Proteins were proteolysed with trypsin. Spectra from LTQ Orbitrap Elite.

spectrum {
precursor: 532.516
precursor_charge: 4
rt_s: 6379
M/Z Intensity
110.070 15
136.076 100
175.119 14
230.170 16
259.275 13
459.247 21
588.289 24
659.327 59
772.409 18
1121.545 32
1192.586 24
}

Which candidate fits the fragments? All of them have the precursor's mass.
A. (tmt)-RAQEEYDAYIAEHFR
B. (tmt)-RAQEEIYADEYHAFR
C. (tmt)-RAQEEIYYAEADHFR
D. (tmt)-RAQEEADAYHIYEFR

Option A, (tmt)-RAQEEYDAYIAEHFR. b and y ions matched: 7 for A, 1 for B, 2 for C and 1 for D.

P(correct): 0.99
Interpreted peaks:
y1: 175.119
y3: 459.247
y4: 588.289
y5: 659.327
y6: 772.409
b7: 1121.545
b8: 1192.586
imm. H: 110.070
imm. Y: 136.076
whole tag: 230.170